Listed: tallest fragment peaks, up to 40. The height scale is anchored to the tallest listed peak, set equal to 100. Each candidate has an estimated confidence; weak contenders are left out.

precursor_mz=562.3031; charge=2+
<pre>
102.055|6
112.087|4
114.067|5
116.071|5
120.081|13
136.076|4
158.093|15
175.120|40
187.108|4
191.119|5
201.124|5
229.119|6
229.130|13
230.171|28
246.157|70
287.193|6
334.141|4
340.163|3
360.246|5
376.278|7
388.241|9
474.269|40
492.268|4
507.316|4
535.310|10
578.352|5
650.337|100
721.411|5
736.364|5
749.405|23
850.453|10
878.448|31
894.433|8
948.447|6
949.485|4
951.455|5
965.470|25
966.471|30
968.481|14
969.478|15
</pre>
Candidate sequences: {"(+229.16)-GTFDVEAR": "very high, 99%"}
Error: +3.9 ppm | Matched intensity: 75% | Bond coverage: 7 of 7 | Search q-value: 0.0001 | Protein: Malate dehydrogenase (Oxaloacetate-decarboxylating) (NADP(+)) (Dhaf_0902, B8FY78) | Protein positions: 327-334 | Species: Desulfitobacterium hafniense | Stretches of unproven order: none
Assigned peaks: 102.06 = E immonium | 112.09 = R-NH3 immonium | 120.08 = F immonium | 158.09 = y1-NH3 | 175.12 = y1 | 201.12 = internal-VE-CO | 229.12 = internal-VE | 229.13 = y2-NH3 | 230.17 = cleaved tag | 246.16 = y2 | 287.19 = b1 | 360.25 = a2 | 388.24 = b2 | 474.27 = y4 | 507.32 = a3 | 535.31 = b3 | 650.34 = b4 | 721.41 = a5 | 736.36 = y6 | 749.41 = b5 | 850.45 = a6 | 878.45 = b6 | 949.49 = b7

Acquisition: Species: Desulfitobacterium hafniense DCB-2. The proteins were cleaved with trypsin. Spectra were recorded on Orbitrap Fusion Lumos using HCD fragmentation.